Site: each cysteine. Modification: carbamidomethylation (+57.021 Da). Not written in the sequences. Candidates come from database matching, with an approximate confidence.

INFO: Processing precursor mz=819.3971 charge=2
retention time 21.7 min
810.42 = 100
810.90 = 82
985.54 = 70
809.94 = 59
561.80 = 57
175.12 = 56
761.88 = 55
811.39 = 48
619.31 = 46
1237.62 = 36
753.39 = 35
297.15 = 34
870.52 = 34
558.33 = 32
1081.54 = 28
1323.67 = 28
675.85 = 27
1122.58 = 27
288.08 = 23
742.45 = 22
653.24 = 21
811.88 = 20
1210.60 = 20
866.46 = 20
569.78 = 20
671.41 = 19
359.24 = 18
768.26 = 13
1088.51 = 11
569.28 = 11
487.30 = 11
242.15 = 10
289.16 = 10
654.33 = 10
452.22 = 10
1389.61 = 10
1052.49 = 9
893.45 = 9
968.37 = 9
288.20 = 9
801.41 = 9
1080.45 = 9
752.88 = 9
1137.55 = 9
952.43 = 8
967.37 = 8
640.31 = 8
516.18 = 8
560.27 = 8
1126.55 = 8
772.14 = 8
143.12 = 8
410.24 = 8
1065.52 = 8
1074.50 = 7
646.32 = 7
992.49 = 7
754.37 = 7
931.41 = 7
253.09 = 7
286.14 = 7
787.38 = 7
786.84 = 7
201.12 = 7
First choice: DGDIDHDQALAQAIR
Probability correct: 99%
Molecular formula: C67H108N22O26; Precursor mass error: -0.5 ppm; Share of listed intensity explained: 47%; Bond coverage: 13 of 14; Stretches of unproven order: G2-D3
Fragment ions: 985.54 is y9+; 561.80 is y10++; 175.12 is y1+; 761.88 is y14++; 619.31 is y11++; 1237.62 is y11+; 870.52 is y8+; 558.33 is y5+; 675.85 is y12++; 1122.58 is y10+; 288.08 is b3+; 742.45 is y7+; 653.24 is b6+; 671.41 is y6+; 359.24 is y3+; 768.26 is b7+; 487.30 is y4+; 968.37 is b9+ isotope; 288.20 is y2+; 1080.45 is b10+; 752.88 is y14-H2O++; 967.37 is b9+; 516.18 is b5+; 253.09 is int(DH); 286.14 is int(GDI)

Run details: The sample was prepared from Homo sapiens. Recorded for this sample: run type: fraction series; strain: Jurkat; material: cell lysate; extract: ubiquitinated peptides (COFRADIC enrichment); method: Q Exactive. Ions fragmented via HCD.